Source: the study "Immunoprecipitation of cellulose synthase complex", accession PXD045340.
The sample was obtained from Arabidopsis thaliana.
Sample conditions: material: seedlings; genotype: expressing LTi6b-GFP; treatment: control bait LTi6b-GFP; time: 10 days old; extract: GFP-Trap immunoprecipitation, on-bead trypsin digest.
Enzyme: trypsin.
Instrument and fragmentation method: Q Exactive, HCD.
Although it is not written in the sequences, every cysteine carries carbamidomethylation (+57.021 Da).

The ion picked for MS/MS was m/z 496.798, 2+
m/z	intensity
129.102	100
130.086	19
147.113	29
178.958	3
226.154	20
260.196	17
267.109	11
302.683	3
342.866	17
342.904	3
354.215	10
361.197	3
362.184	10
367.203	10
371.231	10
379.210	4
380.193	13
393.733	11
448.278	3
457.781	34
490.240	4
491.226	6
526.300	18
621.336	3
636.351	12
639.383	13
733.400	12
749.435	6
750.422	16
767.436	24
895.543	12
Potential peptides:
1. PKQIHEIK, probability 99%
Modified residues: none; Elemental formula: C45H77N13O12; Calculated mass: 991.5815 Da; Intensity explained: 79%; Backbone bonds with an ion: 7 of 7; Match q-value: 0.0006; Precursor neutral mass: 991.581 Da; Residues whose order the peaks leave open: none
Peak labels: y1-H2O 129.10, y1 147.11, y6 767.44, b2 226.15, y1-NH3 130.09, y4 526.30, y2 260.20, y6-NH3 750.42, IHE internal 380.19, y5 639.38, b6 733.40, y7 895.54, HE internal 267.11, IHE-H2O internal 362.18, b6++ 367.20, y3-H2O 371.23, b3 354.22, y6-H2O 749.44, QIH internal 379.21, b5++ 302.68, y7++ 448.28